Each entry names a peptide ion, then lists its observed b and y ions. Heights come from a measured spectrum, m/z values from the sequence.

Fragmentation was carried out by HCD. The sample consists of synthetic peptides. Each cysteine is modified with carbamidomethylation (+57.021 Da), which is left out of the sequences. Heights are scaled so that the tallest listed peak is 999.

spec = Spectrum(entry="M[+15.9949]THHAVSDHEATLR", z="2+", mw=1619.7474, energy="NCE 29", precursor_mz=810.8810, msms={175.119: (190, "y1"), 386.149: (293, "b3"), 460.288: (172, "y4"), 523.208: (276, "b4"), 594.245: (293, "b5"), 618.310: (448, "y11^2"), 686.839: (999, "y12^2"), 693.314: (276, "b6"), 726.389: (706, "y6"), 841.416: (121, "y7"), 895.373: (396, "b8"), 928.448: (413, "y8"), 1027.517: (534, "y9"), 1098.554: (844, "y10"), 1161.474: (155, "b10"), 1235.613: (603, "y11")})

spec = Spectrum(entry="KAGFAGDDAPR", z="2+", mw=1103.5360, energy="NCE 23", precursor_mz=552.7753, msms={175.119: (50, "y1"), 200.139: (250, "b2"), 257.161: (50, "b3"), 272.172: (80, "y2"), 343.209: (999, "y3"), 404.229: (50, "b4"), 458.236: (340, "y4"), 475.266: (110, "b5"), 488.728: (40, "y10^2"), 573.263: (20, "y5"), 630.284: (100, "y6"), 647.315: (100, "b7"), 701.321: (110, "y7"), 762.342: (210, "b8"), 848.390: (30, "y8"), 905.411: (80, "y9")})

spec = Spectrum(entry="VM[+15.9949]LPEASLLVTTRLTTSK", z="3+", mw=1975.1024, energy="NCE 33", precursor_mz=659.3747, msms={147.113: (30, "y1"), 234.145: (40, "y2"), 247.111: (579, "b2"), 335.193: (40, "y3"), 360.195: (120, "b3"), 436.240: (20, "y4"), 503.798: (10, "y9^2"), 560.340: (20, "y10^2"), 616.882: (10, "y11^2"), 660.398: (30, "y12^2"), 695.917: (100, "y13^2"), 705.425: (20, "y6"), 760.438: (70, "y14^2"), 806.473: (40, "y7"), 808.965: (999, "y15^2"), 865.507: (370, "y16^2"), 907.521: (180, "y8"), 939.024: (30, "y17^2"), 1006.589: (200, "y9"), 1119.673: (140, "y10"), 1232.757: (50, "y11"), 1319.789: (50, "y12"), 1390.826: (50, "y13"), 1519.869: (20, "y14")})

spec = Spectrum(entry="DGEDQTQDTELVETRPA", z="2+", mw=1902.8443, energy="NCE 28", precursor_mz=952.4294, msms={173.056: (20, "b2"), 187.108: (120, "y2"), 302.098: (110, "b3"), 343.209: (180, "y3"), 417.125: (150, "b4"), 444.257: (340, "y4"), 545.184: (100, "b5"), 573.299: (999, "y5"), 646.231: (130, "b6"), 672.367: (410, "y6"), 744.370: (20, "y13^2"), 774.290: (80, "b7"), 785.452: (300, "y7"), 859.379: (40, "b15^2"), 889.317: (90, "b8"), 894.916: (10, "y16^2"), 914.494: (180, "y8"), 990.365: (50, "b9"), 1015.542: (260, "y9"), 1119.407: (60, "b10"), 1130.569: (420, "y10"), 1232.491: (70, "b11"), 1258.627: (330, "y11"), 1331.560: (60, "b12"), 1359.675: (330, "y12"), 1460.602: (20, "b13"), 1487.734: (40, "y13"), 1602.761: (30, "y14"), 1717.751: (20, "b15")})

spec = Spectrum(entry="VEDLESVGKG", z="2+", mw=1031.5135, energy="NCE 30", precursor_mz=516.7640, msms={204.134: (70, "y2"), 229.118: (699, "b2"), 261.156: (230, "y3"), 344.145: (330, "b3"), 360.224: (110, "y4"), 447.256: (300, "y5"), 457.229: (50, "b4"), 576.299: (270, "y6"), 586.272: (30, "b5"), 673.304: (20, "b6"), 689.383: (230, "y7"), 804.410: (999, "y8"), 933.452: (430, "y9")})

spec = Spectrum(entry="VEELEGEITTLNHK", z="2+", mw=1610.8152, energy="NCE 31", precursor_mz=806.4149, msms={147.113: (60, "y1"), 229.118: (839, "b2"), 284.172: (170, "y2"), 358.161: (949, "b3"), 398.215: (270, "y3"), 471.245: (230, "b4"), 506.775: (30, "y9^2"), 511.299: (100, "y4"), 571.296: (50, "y10^2"), 600.288: (70, "b5"), 612.346: (190, "y5"), 627.838: (120, "y11^2"), 657.309: (60, "b6"), 692.359: (160, "y12^2"), 713.394: (490, "y6"), 756.881: (100, "y13^2"), 786.352: (70, "b7"), 826.478: (370, "y7"), 899.436: (40, "b8"), 955.521: (150, "y8"), 1012.542: (999, "y9"), 1141.585: (659, "y10"), 1254.669: (240, "y11"), 1383.711: (130, "y12")})

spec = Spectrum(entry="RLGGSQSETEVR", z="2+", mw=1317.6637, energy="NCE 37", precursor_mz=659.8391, msms={175.119: (533, "y1"), 274.187: (999, "y2"), 504.278: (200, "y4"), 599.326: (100, "b6"), 633.320: (33, "y5"), 686.358: (100, "b7"), 720.352: (67, "y6"), 815.401: (200, "b8"), 916.448: (100, "b9"), 992.464: (33, "y9"), 1045.491: (633, "b10"), 1049.486: (233, "y10"), 1144.559: (67, "b11"), 1162.570: (200, "y11")})

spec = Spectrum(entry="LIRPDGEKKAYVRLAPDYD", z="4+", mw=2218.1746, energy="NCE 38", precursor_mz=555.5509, msms={134.045: (999, "y1"), 227.175: (60, "b2"), 297.108: (170, "y2"), 383.277: (190, "b3"), 455.261: (20, "b8^2"), 509.632: (100, "b13^3"), 519.309: (240, "b9^2"), 547.326: (70, "b14^3"), 554.827: (260, "b10^2"), 571.005: (340, "b15^3"), 595.356: (500, "b5"), 603.356: (100, "b16^3"), 636.359: (100, "b11^2"), 641.699: (559, "b17^3"), 652.378: (190, "b6"), 685.893: (20, "b12^2"), 763.944: (60, "b13^2"), 781.420: (400, "b7"), 820.486: (30, "b14^2"), 856.004: (60, "b15^2"), 909.515: (390, "b8"), 962.044: (440, "b17^2")})

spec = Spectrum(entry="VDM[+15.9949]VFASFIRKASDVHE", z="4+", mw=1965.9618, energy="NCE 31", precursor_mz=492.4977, msms={148.060: (180, "y1"), 215.103: (150, "b2"), 285.119: (310, "y2"), 362.138: (440, "b3"), 384.188: (340, "y3"), 401.216: (40, "y10^3"), 430.226: (120, "y11^3"), 453.905: (70, "y12^3"), 461.206: (140, "b4"), 471.244: (30, "y8^2"), 502.928: (140, "y13^3"), 527.786: (200, "y9^2"), 535.951: (60, "y14^3"), 584.963: (100, "y15^3"), 586.247: (30, "y5"), 601.320: (280, "y10^2"), 608.275: (80, "b5"), 623.305: (180, "y16^3"), 644.836: (699, "y11^2"), 680.354: (999, "y12^2"), 753.889: (989, "y13^2"), 803.423: (509, "y14^2")})

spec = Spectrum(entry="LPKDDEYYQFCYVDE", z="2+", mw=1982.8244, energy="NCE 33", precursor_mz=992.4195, msms={148.060: (260, "y1"), 211.144: (110, "b2"), 263.087: (999, "y2"), 339.239: (110, "b3"), 362.156: (180, "y3"), 454.266: (110, "b4"), 512.735: (70, "b8^2"), 525.219: (130, "y4"), 569.293: (180, "b5"), 576.764: (290, "b9^2"), 650.298: (140, "b10^2"), 685.250: (140, "y5"), 698.336: (330, "b6"), 730.314: (180, "b11^2"), 832.318: (30, "y6"), 861.399: (759, "b7"), 1024.462: (619, "b8"), 1152.521: (639, "b9"), 1299.589: (460, "b10"), 1459.620: (210, "b11"), 1622.683: (110, "b12")})

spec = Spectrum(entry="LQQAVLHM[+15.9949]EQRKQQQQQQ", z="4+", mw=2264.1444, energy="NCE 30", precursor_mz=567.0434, msms={147.076: (698, "y1"), 242.150: (999, "b2"), 275.135: (97, "y2"), 370.208: (107, "b3"), 395.732: (11, "b7^2"), 403.194: (21, "y3"), 441.246: (54, "b4"), 536.286: (32, "y8^2"), 538.258: (64, "y12^3"), 540.314: (32, "b5"), 575.953: (43, "y13^3"), 600.316: (86, "y9^2"), 608.976: (54, "y14^3"), 632.655: (172, "y15^3"), 664.837: (21, "y10^2"), 675.341: (258, "y16^3"), 718.027: (86, "y17^3"), 738.355: (97, "y11^2"), 806.884: (140, "y12^2"), 863.426: (118, "y13^2"), 912.960: (75, "y14^2"), 948.479: (75, "y15^2"), 996.016: (32, "b16^2")})

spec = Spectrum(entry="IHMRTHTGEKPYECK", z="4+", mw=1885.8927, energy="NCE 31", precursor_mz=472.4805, msms={147.113: (130, "y1"), 251.150: (410, "b2"), 307.143: (400, "y2"), 348.655: (619, "y5^2"), 382.191: (20, "b3"), 388.703: (40, "b6^2"), 397.873: (30, "b10^3"), 412.702: (50, "y6^2"), 416.861: (20, "y10^3"), 430.224: (50, "b11^3"), 436.186: (130, "y3"), 439.227: (70, "b7^2"), 467.737: (50, "b8^2"), 502.577: (60, "y12^3"), 505.734: (70, "y8^2"), 527.593: (30, "b13^3"), 532.259: (160, "b9^2"), 546.257: (999, "y13^3"), 556.258: (200, "y9^2"), 580.936: (60, "b14^3"), 591.943: (899, "y14^3"), 596.306: (120, "b10^2"), 599.249: (310, "y4"), 639.340: (20, "b5"), 675.311: (20, "y11^2"), 696.302: (609, "y5"), 753.362: (30, "y12^2"), 776.398: (40, "b6"), 818.882: (30, "y13^2"), 824.397: (50, "y6"), 1010.461: (40, "y8"), 1063.510: (30, "b9")})

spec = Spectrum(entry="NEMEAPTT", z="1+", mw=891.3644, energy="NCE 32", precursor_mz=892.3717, msms={221.113: (150, "y2"), 244.093: (829, "b2"), 318.166: (999, "y3"), 375.133: (519, "b3"), 389.203: (290, "y4"), 504.176: (380, "b4"), 575.213: (100, "b5")})

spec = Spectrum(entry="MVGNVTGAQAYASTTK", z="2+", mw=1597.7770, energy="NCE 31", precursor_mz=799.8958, msms={147.113: (70, "y1"), 231.116: (380, "b2"), 248.160: (130, "y2"), 288.138: (90, "b3"), 349.208: (110, "y3"), 402.181: (310, "b4"), 436.240: (270, "y4"), 501.249: (210, "b5"), 507.277: (290, "y5"), 549.775: (30, "y11^2"), 599.309: (20, "y12^2"), 602.297: (40, "b6"), 670.341: (260, "y6"), 730.355: (20, "b8"), 734.376: (20, "y15^2"), 741.378: (270, "y7"), 869.436: (150, "y8"), 940.473: (170, "y9"), 997.495: (559, "y10"), 1098.543: (999, "y11"), 1197.611: (200, "y12"), 1311.654: (40, "y13"), 1351.631: (50, "b14"), 1368.675: (250, "y14")})